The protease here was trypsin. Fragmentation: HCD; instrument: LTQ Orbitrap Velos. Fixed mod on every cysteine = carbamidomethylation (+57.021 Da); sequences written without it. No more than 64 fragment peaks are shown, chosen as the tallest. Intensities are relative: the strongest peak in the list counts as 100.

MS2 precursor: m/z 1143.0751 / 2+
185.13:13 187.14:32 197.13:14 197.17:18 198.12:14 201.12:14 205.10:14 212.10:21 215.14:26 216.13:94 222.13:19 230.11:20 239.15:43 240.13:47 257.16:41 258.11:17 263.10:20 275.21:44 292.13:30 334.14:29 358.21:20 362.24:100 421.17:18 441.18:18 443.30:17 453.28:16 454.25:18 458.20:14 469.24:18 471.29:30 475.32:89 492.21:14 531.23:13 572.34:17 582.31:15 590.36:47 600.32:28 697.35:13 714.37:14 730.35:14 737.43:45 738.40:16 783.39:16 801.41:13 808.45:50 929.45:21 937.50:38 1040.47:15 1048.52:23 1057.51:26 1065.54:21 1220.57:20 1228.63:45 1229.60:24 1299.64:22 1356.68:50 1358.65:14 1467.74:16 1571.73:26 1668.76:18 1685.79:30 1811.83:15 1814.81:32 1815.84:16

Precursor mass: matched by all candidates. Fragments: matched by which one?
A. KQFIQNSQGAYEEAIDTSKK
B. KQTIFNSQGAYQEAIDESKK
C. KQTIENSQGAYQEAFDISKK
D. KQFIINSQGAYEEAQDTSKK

C (KQTIENSQGAYQEAFDISKK). How many b and y ions match? 3 for A, 5 for B, 20 for C and 3 for D.

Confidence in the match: 99%
Marked peaks: TI-CO internal (187.14) | TI-H2O internal (197.13) | SK-H2O internal (198.12) | IS internal (201.12) | QT-H2O internal (212.10) | TI internal (215.14) | SK internal (216.13) | QT internal (230.11) | b2-H2O (239.15) | b2-NH3 (240.13) | b2 (257.16) | QE internal (258.11) | FD internal (263.10) | y2 (275.21) | YQ internal (292.13) | AFD internal (334.14) | b3 (358.21) | y3 (362.24) | YQE internal (421.17) | b4-H2O (453.28) | b4 (471.29) | y4 (475.32) | AYQE internal (492.21) | y5-H2O (572.34) | y5 (590.36) | b5 (600.32) | b6-NH3 (697.35) | b6 (714.37) | b13-H2O^2 (730.35) | y6 (737.43) | b7-H2O (783.39) | b7 (801.41) | y7 (808.45) | y8 (937.50) | y9-NH3 (1048.52) | b10 (1057.51) | y9 (1065.54) | b11 (1220.57) | y10 (1228.63) | y11 (1299.64) | y12 (1356.68) | y13-NH3 (1467.74) | y15-NH3 (1668.76) | y15 (1685.79)